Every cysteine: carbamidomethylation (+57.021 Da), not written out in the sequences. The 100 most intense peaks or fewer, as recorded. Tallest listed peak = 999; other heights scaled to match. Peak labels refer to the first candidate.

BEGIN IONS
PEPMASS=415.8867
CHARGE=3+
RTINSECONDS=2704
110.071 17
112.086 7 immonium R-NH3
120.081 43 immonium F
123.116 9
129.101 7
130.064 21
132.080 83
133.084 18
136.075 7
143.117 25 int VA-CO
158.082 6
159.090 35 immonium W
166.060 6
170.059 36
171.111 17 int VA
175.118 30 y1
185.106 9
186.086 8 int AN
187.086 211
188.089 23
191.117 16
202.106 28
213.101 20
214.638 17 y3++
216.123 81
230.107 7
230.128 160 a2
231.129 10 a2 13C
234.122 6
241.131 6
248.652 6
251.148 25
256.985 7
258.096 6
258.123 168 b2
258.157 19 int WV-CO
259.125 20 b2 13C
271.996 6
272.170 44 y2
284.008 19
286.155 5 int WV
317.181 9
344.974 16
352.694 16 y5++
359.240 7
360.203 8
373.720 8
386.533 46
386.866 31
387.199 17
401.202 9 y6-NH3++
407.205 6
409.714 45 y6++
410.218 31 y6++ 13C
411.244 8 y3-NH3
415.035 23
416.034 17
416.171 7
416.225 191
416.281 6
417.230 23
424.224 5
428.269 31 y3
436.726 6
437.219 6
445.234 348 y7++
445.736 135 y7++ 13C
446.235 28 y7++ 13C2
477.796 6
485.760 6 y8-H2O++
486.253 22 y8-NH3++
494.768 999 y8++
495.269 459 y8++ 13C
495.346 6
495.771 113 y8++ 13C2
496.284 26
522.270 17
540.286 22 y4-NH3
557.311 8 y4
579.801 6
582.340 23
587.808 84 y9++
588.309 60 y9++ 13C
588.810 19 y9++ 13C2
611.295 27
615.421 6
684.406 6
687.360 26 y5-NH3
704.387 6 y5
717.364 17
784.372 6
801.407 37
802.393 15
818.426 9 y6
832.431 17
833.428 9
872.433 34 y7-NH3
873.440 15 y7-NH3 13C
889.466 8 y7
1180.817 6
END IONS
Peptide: AWVANFERPR, probability 99%
Molecular formula: C57H84N18O14 | Error: -2.5 ppm | From protein: Cryptochrome-1 (CRY1, Q16526) | Protein positions: 229-238 | Protein's organism: Homo sapiens | Neutral mass: 1244.638 Da | Residues the ladder does not order: none

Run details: Origin (species): Homo sapiens. The protease used was trypsin. The peptide ions were fragmented by HCD.